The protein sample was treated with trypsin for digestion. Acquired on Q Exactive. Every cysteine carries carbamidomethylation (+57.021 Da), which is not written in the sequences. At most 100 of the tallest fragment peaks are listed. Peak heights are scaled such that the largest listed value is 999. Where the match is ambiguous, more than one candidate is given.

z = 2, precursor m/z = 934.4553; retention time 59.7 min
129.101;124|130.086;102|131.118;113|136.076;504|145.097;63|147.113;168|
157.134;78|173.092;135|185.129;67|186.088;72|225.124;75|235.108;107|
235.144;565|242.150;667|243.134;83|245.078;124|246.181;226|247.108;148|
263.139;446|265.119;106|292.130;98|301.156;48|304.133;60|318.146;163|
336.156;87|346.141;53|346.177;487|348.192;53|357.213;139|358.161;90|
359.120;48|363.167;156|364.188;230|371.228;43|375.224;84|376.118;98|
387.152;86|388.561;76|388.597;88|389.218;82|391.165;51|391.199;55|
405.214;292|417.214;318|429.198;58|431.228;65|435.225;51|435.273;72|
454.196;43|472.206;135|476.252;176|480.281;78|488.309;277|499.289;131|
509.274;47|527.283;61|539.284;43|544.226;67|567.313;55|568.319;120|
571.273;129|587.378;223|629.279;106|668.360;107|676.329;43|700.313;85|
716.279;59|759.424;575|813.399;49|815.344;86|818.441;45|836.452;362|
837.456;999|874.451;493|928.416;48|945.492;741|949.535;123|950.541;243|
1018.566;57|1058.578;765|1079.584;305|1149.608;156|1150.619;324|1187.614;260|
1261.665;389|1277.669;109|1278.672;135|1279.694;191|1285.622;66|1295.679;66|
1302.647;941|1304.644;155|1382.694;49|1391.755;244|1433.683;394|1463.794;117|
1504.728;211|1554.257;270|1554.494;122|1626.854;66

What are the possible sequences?
VYTAMN(deam)ELADGDVLEVK (confidence 0.99)

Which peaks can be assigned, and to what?
y1-H2O at 129.101, y1-NH3 at 130.086, imm Y at 136.076, internal TA-CO at 145.097, y1 at 147.113, internal LA-CO at 157.134, internal TA at 173.092, internal LA at 185.129, internal EL-H2O at 225.124, a2 at 235.144, internal EL at 243.134, internal N(deam)E at 245.078, y2 at 246.181, internal YT-H2O at 247.108, b2 at 263.139, internal YT at 265.119, internal TAM at 304.133, internal YTA-H2O at 318.146, internal YTA at 336.156, b3-H2O at 346.177, y3-H2O at 357.213, internal N(deam)EL at 358.161, internal ADGD at 359.120, b3 at 364.188, y3 at 375.224, internal MN(deam)E at 376.118, internal DGDV at 387.152, b4-H2O at 417.214, internal N(deam)ELA at 429.198, b4 at 435.225, y4 at 488.309, y5 at 587.378, y7 at 759.424, y8 at 874.451, y9 at 945.492, y10 at 1058.578, y11 at 1187.614, y12-NH3 at 1285.622, y12 at 1302.647, y13 at 1433.683, y14 at 1504.728

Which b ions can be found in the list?
b2, b3 and b4.